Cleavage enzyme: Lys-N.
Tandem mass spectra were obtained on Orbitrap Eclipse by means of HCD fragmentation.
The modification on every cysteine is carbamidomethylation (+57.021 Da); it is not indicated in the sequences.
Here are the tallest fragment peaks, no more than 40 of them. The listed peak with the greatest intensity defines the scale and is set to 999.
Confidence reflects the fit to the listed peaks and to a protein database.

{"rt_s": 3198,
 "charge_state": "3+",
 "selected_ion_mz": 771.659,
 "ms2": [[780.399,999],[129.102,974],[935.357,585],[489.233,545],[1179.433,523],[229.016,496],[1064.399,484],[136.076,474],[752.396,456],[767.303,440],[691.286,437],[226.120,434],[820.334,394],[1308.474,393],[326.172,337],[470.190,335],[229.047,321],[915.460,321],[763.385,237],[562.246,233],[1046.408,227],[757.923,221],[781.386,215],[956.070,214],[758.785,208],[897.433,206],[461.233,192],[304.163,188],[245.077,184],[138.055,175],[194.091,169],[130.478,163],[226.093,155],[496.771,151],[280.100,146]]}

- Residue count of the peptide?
  Length: 18 residues.

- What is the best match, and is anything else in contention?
  KYPDLYPQEDEDEEEERE
Reliability: 99%

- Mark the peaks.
  304.163 -> y2 | 562.246 -> y4 | 691.286 -> y5 | 820.334 -> y6 | 935.357 -> y7 | 1064.399 -> y8 | 1179.433 -> y9 | 1308.474 -> y10 | 767.303 -> y12^2 | 780.399 -> b6 | 1046.408 -> y8-H2O | 758.785 -> y12-NH3^2 | 752.396 -> a6 | 226.120 -> int. PQ | 245.077 -> int. ED | 326.172 -> int. PDL | 470.190 -> int. PQED | 489.233 -> int. YPDL | 136.076 -> Imm-Y